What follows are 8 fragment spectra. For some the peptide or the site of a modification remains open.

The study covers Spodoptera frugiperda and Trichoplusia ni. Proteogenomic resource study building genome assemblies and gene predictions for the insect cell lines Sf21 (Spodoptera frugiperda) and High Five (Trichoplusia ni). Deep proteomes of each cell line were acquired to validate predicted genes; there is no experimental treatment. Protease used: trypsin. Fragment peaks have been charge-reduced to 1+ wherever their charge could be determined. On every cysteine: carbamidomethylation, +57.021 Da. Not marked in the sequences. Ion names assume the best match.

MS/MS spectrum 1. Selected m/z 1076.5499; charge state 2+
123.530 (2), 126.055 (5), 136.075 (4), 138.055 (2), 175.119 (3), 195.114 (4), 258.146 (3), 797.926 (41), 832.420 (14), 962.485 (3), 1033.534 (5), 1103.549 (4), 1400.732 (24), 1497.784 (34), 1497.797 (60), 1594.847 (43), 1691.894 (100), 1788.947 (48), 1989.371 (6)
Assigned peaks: y1 +R (175.12); y8 (832.42); y14 (1400.73); y15 +P (1497.80); y16 +P (1594.85); y16++ (797.93); y17 +P (1691.89); y18 +P (1788.95); int(PP) (195.11); imm Y (136.08)
Top candidate: EAYPPPPPSLSALPVSSASER
Confidence in the match: highly likely
Chemical formula: C96H150N24O32
Precursor error: +0.2 ppm
Measured neutral mass: 2151.085 Da

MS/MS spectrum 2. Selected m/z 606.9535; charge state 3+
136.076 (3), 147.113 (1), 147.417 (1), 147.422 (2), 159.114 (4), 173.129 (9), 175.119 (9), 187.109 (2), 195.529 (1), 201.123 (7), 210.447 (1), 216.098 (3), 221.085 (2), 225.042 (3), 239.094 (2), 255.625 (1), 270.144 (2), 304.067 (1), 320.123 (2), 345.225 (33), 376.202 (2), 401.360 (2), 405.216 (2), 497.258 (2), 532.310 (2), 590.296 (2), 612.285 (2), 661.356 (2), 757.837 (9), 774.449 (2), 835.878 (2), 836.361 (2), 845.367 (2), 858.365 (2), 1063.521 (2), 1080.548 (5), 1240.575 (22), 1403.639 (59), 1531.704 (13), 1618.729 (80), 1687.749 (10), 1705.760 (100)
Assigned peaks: y1 +R (175.12); y7++ (497.26); y8 +S (1080.55); y9 +C (1240.58); y10 +Y (1403.64); y11 +Q (1531.70); y12 +S (1618.73); y13 +S (1705.76); b2 +LS (201.12); y8-NH3 (1063.52); y11-NH3++ (757.84); y13-H2O (1687.75); b3-H2O (270.14); a2 (173.13); int(SQ) (216.10); imm Y (136.08)
Top candidate: LSSQYCSLEQEYRR
Confidence in the match: almost certain
Chemical formula: C76H119N23O27S
Precursor error: +1.1 ppm
Protein's organism: Trichoplusia ni
Measured neutral mass: 1817.839 Da

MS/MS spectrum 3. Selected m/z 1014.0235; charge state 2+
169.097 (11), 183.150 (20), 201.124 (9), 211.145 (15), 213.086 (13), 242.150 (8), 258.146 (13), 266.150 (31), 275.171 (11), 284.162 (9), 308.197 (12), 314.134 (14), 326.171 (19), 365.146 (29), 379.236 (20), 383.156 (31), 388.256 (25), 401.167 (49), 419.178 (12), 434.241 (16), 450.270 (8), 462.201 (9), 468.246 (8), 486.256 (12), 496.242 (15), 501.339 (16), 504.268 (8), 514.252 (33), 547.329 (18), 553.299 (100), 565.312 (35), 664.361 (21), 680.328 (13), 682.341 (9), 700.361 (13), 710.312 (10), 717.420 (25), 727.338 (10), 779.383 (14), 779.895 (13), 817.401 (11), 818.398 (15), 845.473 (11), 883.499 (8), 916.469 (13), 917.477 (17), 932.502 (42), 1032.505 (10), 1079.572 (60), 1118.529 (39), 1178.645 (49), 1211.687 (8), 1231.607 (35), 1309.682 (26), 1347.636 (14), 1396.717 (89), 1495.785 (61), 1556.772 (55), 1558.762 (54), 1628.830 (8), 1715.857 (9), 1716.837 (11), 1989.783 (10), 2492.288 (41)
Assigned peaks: y2 +QK (275.17); y3 +L (388.26); y4 +I (501.34); y6 +SE (717.42); y7 +Q (845.47); y8 +S (932.50); y9 +F (1079.57); y10 +V (1178.65); y11 +M (1309.68); y12 +S (1396.72); y13 +V (1495.79); b4 (419.18); y2-NH3 (258.15); b2-H2O (213.09); b3-H2O (314.13); b4-H2O (401.17); b5-H2O (514.25)
Top candidate: ETTSIVSMVFSQSEILQK
Confidence in the match: almost certain
Chemical formula: C88H147N21O31S
Precursor error: +1.6 ppm
Measured neutral mass: 2026.032 Da

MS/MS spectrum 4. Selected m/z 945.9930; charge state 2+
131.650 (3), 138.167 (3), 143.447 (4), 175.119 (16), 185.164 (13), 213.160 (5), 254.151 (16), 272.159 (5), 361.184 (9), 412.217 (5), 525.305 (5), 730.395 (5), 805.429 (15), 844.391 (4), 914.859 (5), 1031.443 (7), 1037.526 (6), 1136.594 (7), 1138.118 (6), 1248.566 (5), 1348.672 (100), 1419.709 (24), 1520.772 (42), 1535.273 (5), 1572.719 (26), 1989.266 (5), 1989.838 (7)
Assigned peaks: y1 +R (175.12); y3 +GE (361.18); y9 (1037.53); y10 +V (1136.59); y12 +PD (1348.67); y13 +A (1419.71); y14 +T (1520.77); b3 +LSA (272.16); b3-H2O (254.15); b6-H2O (525.31)
Top candidate: LSAVTAPDVYAITLDGER
Confidence in the match: highly likely
Chemical formula: C83H135N21O29
Precursor error: -1.1 ppm
Measured neutral mass: 1889.971 Da

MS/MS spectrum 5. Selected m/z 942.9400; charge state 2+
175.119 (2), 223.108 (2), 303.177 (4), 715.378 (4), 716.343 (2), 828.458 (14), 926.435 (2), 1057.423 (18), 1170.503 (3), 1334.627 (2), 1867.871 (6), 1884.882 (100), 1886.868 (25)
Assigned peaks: y1 +R (175.12); y2 +Q (303.18); y6 (715.38); y7 +L (828.46); y11 (1334.63); b9 (1057.42); b10 +L (1170.50); a2 (223.11); precursor (1884.88)
Top candidate: SYSGREFDDLPVSEQR
Confidence in the match: highly likely
Chemical formula: C80H121N23O30
Precursor error: +0.3 ppm
Protein's organism: Trichoplusia ni
Measured neutral mass: 1883.865 Da

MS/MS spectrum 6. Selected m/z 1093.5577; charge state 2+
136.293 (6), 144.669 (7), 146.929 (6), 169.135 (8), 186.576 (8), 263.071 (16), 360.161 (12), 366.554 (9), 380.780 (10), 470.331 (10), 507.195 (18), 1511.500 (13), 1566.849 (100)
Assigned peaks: y4 (470.33); y14 (1566.85); b3 +LMD (360.16); b4 +M[Oxidation] (507.20); int(DM[Oxidation]) (263.07)
Top candidate: LMDM[Oxidation]IPQEDVNVVSEPLIK
Confidence in the match: about even
Close rivals: LM[Oxidation]DMIPQEDVNVVSEPLIK, less likely
The site of the modification is ambiguous.
Measured neutral mass: 2185.101 Da

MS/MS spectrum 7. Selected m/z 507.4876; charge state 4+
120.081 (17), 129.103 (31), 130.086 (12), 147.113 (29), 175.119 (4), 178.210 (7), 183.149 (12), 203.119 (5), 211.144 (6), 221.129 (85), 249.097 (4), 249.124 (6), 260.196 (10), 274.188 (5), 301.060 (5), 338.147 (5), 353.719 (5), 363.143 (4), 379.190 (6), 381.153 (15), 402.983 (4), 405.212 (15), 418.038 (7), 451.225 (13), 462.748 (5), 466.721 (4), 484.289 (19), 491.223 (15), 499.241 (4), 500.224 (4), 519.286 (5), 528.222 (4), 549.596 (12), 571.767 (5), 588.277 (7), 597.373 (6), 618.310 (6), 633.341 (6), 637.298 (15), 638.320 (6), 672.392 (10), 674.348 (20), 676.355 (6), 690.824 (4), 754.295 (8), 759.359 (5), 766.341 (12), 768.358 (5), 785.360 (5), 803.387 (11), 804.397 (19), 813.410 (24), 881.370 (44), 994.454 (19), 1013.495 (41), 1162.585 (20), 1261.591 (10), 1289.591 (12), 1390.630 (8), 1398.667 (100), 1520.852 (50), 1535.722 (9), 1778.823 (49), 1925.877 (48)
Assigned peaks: y1 +K (147.11); y4 +SGN (405.21); y6 +MT (637.30); y7 +E (766.34); y8 +D (881.37); y9 +L (994.45); y13 (1398.67); y14 +H (1535.72); y14++ (768.36); y16 +DQ (1778.82); y17 +F (1925.88); b2 +TF (249.12); b11 (1261.59); b12 +E (1390.63); y1-H2O (129.10); y1-NH3 (130.09); y13-H2O++ (690.82); y14-H2O++ (759.36); a2 (221.13); int(PL-CO) (183.15); int(PL) (211.14); int(DQH) (381.15); int(FDQH) (528.22); imm F (120.08)
Top candidate: TFDQHPLGHLDEMTSGNK
Confidence in the match: almost certain
Chemical formula: C86H131N25O30S
Precursor error: -0.1 ppm
Protein's organism: Trichoplusia ni
Measured neutral mass: 2025.921 Da

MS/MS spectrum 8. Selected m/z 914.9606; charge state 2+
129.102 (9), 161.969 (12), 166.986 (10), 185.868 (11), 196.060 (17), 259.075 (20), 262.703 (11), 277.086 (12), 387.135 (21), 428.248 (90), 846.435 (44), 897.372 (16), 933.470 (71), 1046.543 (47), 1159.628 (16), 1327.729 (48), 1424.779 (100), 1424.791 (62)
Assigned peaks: y4 (428.25); y8 (846.44); y9 +S (933.47); y10 +L (1046.54); y11 +I (1159.63); y13 +PA (1327.73); y14 +P (1424.78); b2 +EM[Oxidation] (277.09); y1-H2O (129.10); b2-H2O (259.08); b3-H2O (387.14)
Top candidate: EM[Oxidation]QPPAILSPFSSPPSK
Confidence in the match: almost certain
Chemical formula: C82H129N19O26S
Precursor error: -0.6 ppm
Measured neutral mass: 1827.907 Da